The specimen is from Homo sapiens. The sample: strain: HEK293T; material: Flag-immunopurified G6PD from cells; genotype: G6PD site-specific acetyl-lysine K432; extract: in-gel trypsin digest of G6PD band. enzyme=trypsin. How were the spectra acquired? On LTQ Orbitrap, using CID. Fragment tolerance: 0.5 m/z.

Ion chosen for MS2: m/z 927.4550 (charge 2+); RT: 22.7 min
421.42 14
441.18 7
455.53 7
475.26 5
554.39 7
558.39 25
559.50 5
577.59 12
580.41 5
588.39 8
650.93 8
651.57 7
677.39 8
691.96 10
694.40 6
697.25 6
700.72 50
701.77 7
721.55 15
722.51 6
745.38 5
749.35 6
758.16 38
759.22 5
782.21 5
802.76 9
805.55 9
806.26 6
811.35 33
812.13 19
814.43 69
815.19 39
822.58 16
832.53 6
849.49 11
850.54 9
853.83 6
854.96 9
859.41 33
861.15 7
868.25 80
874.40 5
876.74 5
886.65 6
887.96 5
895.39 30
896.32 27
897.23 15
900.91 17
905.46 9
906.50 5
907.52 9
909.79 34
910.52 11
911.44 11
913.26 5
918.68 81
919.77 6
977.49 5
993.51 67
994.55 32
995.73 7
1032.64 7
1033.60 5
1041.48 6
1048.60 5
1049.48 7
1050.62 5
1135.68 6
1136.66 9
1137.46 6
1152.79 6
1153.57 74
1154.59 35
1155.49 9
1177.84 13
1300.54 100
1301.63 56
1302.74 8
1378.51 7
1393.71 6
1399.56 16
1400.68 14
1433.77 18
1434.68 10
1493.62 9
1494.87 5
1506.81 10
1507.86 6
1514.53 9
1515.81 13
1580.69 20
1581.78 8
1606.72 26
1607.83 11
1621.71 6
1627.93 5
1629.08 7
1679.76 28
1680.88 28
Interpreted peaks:
y3	421.42
y5	721.55
y6	849.49
y8	993.51
y9	1153.57
y9²⁺	577.59
y10	1300.54
y10²⁺	650.93
y11	1399.56
y11²⁺	700.72
y12	1514.53
y12²⁺	758.16
y13	1627.93
y13²⁺	814.43
b4	455.53
b5	554.39
b12	1433.77
b13	1580.69
b14	1679.76
y6-NH3	832.53
p-H2O²⁺	918.68
y5+i	722.51
y8+i	994.55
y9+i	1154.59
y10+i	1301.63
y11+i	1400.68
b12+i	1434.68
b13+i	1581.78
b14+i	1680.88
Possible peptides:
- LILDVFC(+57.02)GSQM(+15.99)H(+15.99)FVR (70%)